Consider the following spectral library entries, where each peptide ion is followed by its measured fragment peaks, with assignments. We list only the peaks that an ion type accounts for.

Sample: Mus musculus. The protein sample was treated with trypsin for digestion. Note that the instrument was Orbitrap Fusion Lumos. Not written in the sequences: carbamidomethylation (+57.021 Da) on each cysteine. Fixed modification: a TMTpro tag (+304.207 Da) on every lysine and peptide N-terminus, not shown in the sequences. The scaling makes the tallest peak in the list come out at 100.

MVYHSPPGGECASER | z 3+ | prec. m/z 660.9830
<peaks>
110.072; 100.00 immonium H
136.077; 16.37 immonium Y
155.083; 3.02 int. PG
158.093; 2.88 y1-NH3
175.120; 14.34 y1
195.114; 3.10 int. PP
225.099; 3.69 int. HS
305.215; 10.03 whole tag
341.147; 3.76 int. PGGE
388.164; 2.92 int. YHS
408.261; 6.88 a1
418.229; 3.49 b4++
436.256; 34.57 b1
461.746; 5.28 b5++
462.237; 6.20 y4
481.703; 18.48 y9++
507.336; 7.30 a2
530.232; 11.71 y10++
535.326; 45.48 b2
622.265; 12.61 y5
670.402; 13.75 a3
698.390; 57.03 b3
808.324; 7.35 y7
835.447; 3.53 b4
865.351; 30.40 y8
945.379; 4.24 y9-NH3
962.404; 44.17 y9
1059.459; 22.20 y10
1146.487; 7.82 y11
</peaks>
Est. probability: 99%

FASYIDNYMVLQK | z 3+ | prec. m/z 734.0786
<peaks>
104.054; 16.34 immonium M
120.081; 64.75 immonium F
136.076; 100.00 immonium Y
229.121; 16.74 int. ID
305.218; 37.99 whole tag
451.323; 95.59 y1
579.382; 21.31 y2
610.361; 20.53 b3
773.422; 44.36 b4
886.501; 21.35 b5
1001.542; 29.98 b6
1115.586; 40.89 b7
</peaks>
Est. probability: 90%

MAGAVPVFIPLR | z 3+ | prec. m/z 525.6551
<peaks>
120.081; 77.69 immonium F
158.094; 6.21 y1-NH3
169.134; 53.91 int. VP-CO
175.120; 34.18 y1
183.150; 6.90 int. IP-CO
197.130; 32.23 int. VP
211.145; 6.61 int. IP
305.216; 19.15 whole tag
344.200; 21.79 int. PVF
368.231; 30.83 y3-NH3
385.259; 25.44 y3
408.263; 6.91 a1
436.256; 22.89 b1
457.283; 5.95 int. PVFI
498.345; 10.37 y4
507.294; 15.52 b2
564.314; 80.18 b3
607.356; 36.55 a4
635.354; 100.00 b4
645.411; 71.88 y5
734.420; 14.93 b5
744.481; 33.52 y6
841.535; 78.91 y7
</peaks>
Est. probability: 99%

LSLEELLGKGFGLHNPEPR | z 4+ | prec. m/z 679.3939
<peaks>
102.055; 35.52 immonium E
110.072; 100.00 immonium H
120.081; 49.97 immonium F
175.120; 22.95 y1
255.147; 10.66 y2-NH3
259.095; 7.96 int. EE
272.174; 49.69 y2
305.217; 36.84 whole tag
375.187; 8.04 y6++
418.301; 20.80 b1
487.319; 8.71 b2-H2O
498.267; 33.54 y4
505.336; 25.82 b2
547.357; 7.89 int. GKG
612.314; 16.41 y5
618.418; 33.45 b3
747.464; 39.35 b4
749.382; 13.00 y6
806.961; 9.26 y12++
863.493; 13.37 y13++
876.510; 49.66 b5
919.486; 10.88 y8
989.597; 14.66 b6
1123.572; 11.76 y10
</peaks>
Est. probability: 99%